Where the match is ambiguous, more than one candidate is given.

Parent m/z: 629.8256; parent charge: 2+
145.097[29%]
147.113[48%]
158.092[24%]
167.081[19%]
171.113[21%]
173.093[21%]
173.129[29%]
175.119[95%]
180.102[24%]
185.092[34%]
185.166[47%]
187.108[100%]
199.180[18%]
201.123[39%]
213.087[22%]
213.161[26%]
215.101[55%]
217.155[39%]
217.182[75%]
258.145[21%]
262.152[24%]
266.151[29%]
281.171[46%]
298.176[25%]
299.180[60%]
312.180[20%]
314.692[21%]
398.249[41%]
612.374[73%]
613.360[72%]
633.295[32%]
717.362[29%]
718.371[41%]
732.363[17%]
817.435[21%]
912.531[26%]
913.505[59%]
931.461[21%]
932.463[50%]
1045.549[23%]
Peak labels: 158.092: y(1)-NH3, 175.119: y(1), 187.108: a(2), 215.101: b(2), 312.180: y(2), 717.362: y(5), 931.461: y(7)
Proposed peptides: {"DVLDVYIEHR": "confident, 99%"}
Modified residues: none
Theoretical neutral mass: 1257.6354 Da
Precursor mass error: +1.0 ppm
Share of listed intensity explained: 23%
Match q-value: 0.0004
Observed mass: 1257.637 Da
Residues the ladder does not order: D1-V2, D4-V5, Y6-E8

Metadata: Sample origin: Homo sapiens. Recorded for this sample: material: cells; extract: streptavidin pull-down of biotinylated proteins. Digested with trypsin. MS used: Q Exactive HF. Peaks come from MaxQuant's processed lists, in which most multiply charged fragments are given as 1+.